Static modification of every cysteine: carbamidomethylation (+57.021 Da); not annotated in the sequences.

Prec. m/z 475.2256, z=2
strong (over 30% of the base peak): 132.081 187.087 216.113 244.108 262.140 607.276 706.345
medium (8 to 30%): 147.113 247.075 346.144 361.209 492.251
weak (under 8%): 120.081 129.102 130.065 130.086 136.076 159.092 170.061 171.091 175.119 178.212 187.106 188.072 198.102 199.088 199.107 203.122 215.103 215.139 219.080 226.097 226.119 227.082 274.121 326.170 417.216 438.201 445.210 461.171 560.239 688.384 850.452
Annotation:
147.113	y1 +K
262.140	y2 +D
361.209	y3 +V
492.251	y4 +M
607.276	y5 +D
706.345	y6 +V
244.108	b2 +GW
129.102	y1-18
130.086	y1-17
438.201	y7-17^2
226.097	b2-18
216.113	a2
187.106	internal VD-28
215.103	internal VD
219.080	internal DM-28
247.075	internal DM
346.144	internal VDM
445.210	internal VDMV
461.171	internal DMVD
159.092	W immonium
Ranking:
* GWVDMVDK | secure, 99%
Chemical formula: C42H64N10O13S
Precursor error: -0.9 ppm
Intensity explained: 78%
Backbone bonds with an ion: 6 of 7
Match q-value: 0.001
Protein match: SWI/SNF-related matrix-associated actin-dependent regulator of chromatin subfamily A containing DEAD/H box 1 homolog (LOC113501741, A0A7E5WDG9)
Taxon: Trichoplusia ni
Precursor neutral mass: 948.437 Da
Residues whose order the peaks leave open: G1-W2

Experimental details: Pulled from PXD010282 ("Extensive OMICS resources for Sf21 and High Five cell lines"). Organisms in this study: Spodoptera frugiperda and Trichoplusia ni. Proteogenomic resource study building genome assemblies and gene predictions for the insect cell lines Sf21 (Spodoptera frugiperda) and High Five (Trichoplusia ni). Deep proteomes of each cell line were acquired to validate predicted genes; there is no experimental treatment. Peptides were generated by digestion with trypsin. Processing: isotope clusters collapsed and converted to charge 1; other peaks left as measured.